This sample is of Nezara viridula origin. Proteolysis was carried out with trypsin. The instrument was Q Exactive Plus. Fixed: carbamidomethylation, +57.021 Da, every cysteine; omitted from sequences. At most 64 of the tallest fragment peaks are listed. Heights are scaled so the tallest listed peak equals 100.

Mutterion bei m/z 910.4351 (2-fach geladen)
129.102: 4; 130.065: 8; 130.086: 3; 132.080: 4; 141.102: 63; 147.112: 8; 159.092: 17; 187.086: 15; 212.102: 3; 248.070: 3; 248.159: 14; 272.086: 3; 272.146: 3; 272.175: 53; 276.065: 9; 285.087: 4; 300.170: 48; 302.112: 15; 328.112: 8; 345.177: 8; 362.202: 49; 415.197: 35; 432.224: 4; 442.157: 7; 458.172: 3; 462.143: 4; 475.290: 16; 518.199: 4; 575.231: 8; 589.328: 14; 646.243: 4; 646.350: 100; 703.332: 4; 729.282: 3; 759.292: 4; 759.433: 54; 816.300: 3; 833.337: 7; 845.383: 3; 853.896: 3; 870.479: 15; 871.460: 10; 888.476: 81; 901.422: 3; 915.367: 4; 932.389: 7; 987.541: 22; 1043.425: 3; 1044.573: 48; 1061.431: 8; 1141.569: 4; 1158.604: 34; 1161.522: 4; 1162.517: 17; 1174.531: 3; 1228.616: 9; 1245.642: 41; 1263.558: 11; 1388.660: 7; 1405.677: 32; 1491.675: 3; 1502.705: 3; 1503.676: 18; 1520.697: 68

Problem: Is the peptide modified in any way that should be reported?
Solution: No, nothing to report.

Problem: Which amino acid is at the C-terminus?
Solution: That is lysine (K).

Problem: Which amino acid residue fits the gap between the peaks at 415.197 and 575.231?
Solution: A residue mass of 160.031, that of cysteine (C) with carbamidomethylation, matches the observed gap of 160.034.

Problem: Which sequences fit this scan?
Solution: LWDCSNGVEIGNINTK
Estimated confidence: very high, 99%

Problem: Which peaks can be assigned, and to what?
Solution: 129.10 is y1-H2O, 130.09 is y1-NH3, 147.11 is y1, 159.09 is immonium W, 248.07 is int(CS), 248.16 is y2, 272.18 is a2, 276.07 is int(DC), 300.17 is b2, 302.11 is int(WD), 345.18 is y3-NH3, 362.20 is y3, 415.20 is b3, 462.14 is int(WDC), 475.29 is y4, 575.23 is b4, 589.33 is y5, 646.35 is y6, 703.33 is y13++, 759.43 is y7, 816.30 is b7-NH3, 845.38 is y15-NH3++, 853.90 is y15++, 871.46 is y8-NH3, 888.48 is y8, 901.42 is parent-H2O++, 915.37 is b8-NH3, 932.39 is b8, 987.54 is y9, 1043.43 is b9-H2O, 1044.57 is y10, 1061.43 is b9, 1141.57 is y11-NH3, 1158.60 is y11, 1174.53 is b10, 1228.62 is y12-NH3, 1245.64 is y12, 1388.66 is y13-NH3, 1405.68 is y13, 1502.71 is y14-H2O, 1503.68 is y14-NH3, 1520.70 is y14